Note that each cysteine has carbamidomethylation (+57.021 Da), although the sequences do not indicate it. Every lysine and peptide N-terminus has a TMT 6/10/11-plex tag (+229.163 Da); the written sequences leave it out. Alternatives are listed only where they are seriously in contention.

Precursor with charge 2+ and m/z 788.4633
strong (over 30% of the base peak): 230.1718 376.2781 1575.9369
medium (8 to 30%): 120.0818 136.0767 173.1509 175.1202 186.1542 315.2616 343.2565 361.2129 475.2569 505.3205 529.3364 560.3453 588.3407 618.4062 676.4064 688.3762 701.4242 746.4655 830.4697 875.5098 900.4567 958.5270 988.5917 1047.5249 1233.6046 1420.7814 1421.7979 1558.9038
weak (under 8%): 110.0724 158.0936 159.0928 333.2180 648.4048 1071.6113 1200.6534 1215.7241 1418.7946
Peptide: MNIIEQIEK - 99%
Intensity explained: 60%
Cleavages seen: 8 of 8
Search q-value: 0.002
Protein's organism: Cupriavidus necator
What each peak is: {"230.1718": "whole tag", "1575.9369": "parent", "376.2781": "y1", "475.2569": "b2", "588.3407": "b3", "361.2129": "b1", "560.3453": "a3", "958.5270": "b6", "505.3205": "y2", "875.5098": "y5", "701.4242": "b4", "830.4697": "b5", "988.5917": "y6", "618.4062": "y3", "746.4655": "y4", "333.2180": "a1", "1200.6534": "b8", "1215.7241": "y8", "1071.6113": "b7"}

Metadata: Sample: Cupriavidus necator H16. Conditions of this sample: strain: H16; material: cells. Protein cleavage by trypsin. The instrument in this experiment was Q Exactive. Multiply charged fragments may be listed at their singly charged m/z, since the data were charge-deconvoluted.